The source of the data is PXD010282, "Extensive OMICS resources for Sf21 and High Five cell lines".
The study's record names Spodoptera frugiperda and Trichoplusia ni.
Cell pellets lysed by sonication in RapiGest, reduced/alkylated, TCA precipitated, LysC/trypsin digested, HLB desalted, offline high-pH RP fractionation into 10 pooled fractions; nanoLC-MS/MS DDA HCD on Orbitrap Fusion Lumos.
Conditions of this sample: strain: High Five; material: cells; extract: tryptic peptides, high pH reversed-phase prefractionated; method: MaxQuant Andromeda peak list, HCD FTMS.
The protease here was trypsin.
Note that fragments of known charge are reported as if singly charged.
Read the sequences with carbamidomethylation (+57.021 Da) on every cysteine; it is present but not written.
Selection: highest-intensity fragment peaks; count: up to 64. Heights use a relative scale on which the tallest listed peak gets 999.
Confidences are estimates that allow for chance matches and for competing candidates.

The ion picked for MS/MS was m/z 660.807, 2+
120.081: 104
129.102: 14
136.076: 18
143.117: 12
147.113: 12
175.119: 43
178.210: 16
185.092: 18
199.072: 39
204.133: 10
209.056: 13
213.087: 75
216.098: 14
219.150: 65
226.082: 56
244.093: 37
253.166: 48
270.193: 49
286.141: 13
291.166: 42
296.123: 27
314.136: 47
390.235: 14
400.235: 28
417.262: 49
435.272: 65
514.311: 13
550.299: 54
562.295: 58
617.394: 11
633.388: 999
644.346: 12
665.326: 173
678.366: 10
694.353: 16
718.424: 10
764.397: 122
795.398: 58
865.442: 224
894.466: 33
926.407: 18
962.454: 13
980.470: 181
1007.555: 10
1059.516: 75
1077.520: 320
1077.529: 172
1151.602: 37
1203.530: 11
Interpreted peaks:
120.081: imm. F
175.119: y1
185.092: int(PD-CO)
213.087: int(PD)
216.098: a2
226.082: b2-H2O
244.093: b2
296.123: int(PDT-H2O)
314.136: int(PDT)
417.262: y3-H2O
435.272: y3
550.299: y4
665.326: y5
764.397: y6
865.442: y7
962.454: y8-H2O
980.470: y8
1059.516: y9-H2O
1077.520: y9
ID: ENPDTVDDLFR
P(correct): 99%
Could also be: -
Formula: C56H85N15O22
Calculated mass: 1319.5994 Da
Intensity explained: 48%
Residues whose order the peaks leave open: E1-N2, L9-F10